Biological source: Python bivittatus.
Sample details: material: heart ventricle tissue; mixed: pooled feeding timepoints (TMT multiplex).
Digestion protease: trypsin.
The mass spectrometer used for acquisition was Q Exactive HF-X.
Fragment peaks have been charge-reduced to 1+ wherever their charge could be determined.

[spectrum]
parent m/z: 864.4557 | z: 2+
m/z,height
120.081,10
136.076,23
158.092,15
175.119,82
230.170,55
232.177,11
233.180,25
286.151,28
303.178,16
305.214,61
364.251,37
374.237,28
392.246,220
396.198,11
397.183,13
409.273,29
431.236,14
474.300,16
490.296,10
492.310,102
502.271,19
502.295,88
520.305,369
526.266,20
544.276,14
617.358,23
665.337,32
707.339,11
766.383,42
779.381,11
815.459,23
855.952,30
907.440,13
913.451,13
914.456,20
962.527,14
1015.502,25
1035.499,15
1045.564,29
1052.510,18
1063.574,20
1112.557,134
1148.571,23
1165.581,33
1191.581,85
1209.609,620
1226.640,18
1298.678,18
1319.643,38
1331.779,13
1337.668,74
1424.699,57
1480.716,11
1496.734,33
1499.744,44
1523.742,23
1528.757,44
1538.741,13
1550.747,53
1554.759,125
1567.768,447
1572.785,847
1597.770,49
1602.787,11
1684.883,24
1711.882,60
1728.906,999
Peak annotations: y1 +R = 175.119 | y2 +Q = 303.178 | y3 +Q = 431.236 | y4 +A = 502.271 | y5 +Y = 665.337 | y6 +T = 766.383 | y7 +F = 913.451 | b1 +[TMTpro]-S = 392.246 | b2 +Q = 520.305 | b3 +P = 617.358 | b5 +PT = 815.459 | b6 +F = 962.527 | b7 +T = 1063.574 | b8 +Y = 1226.640 | y1-NH3 = 158.092 | y2-NH3 = 286.151 | y10-NH3 = 1191.581 | y11-NH3 = 1319.643 | b2-H2O = 502.295 | b7-H2O = 1045.564 | b8-NH3 = 1209.609 | a1 = 364.251 | a2 = 492.310 | PPTFT internal = 544.276 | PPTFTY internal = 707.339 | imm. F = 120.081 | imm. Y = 136.076 | cleaved tag = 305.214
Possible peptides:
1. [TMTpro]-SQPPTFTYAQQR (prob. 0.99)
Modified residues: a TMTpro tag on the N-terminus; Chemical formula: C71[13C]7H119N19[15N]2O23; Calculated monoisotopic mass: 1726.8963 Da; Intensity explained: 37%; Taxon: Python bivittatus; Precursor neutral mass: 1726.897 Da; Residues the ladder does not order: P4-T5